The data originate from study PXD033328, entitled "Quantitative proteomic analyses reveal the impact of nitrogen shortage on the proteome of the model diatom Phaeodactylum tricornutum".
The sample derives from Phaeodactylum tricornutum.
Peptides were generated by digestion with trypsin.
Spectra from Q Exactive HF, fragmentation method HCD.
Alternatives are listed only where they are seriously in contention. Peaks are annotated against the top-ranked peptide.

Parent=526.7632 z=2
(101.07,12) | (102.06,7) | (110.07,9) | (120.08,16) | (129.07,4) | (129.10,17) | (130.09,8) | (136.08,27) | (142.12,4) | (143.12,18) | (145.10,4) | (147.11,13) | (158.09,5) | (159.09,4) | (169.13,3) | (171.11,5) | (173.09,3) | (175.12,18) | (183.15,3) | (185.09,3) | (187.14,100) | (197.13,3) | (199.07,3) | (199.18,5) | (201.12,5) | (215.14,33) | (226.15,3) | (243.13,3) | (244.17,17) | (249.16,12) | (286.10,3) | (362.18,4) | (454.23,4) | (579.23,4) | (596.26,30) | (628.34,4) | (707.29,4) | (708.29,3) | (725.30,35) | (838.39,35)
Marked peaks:
175.12  y1+
596.26  y5+
725.30  y6+
838.39  y7+
215.14  b2+
158.09  y1-NH3+
362.18  y3-NH3+
579.23  y5-NH3+
707.29  y6-H2O+
197.13  b2-H2O+
187.14  a2+
243.13  internal IE
102.06  imm E
120.08  imm F
Top hit: TLIEGC[Carbamidomethyl]GFR - firm
Modifications: carbamidomethylation on C6; Elemental formula: C45H73N13O14S; Bonds covered: 4 of 8; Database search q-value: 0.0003; Source protein: Succinate--CoA ligase [ADP-forming] subunit beta, mitochondrial (PHATRDRAFT_26921, B7FXA2); Organism: Phaeodactylum tricornutum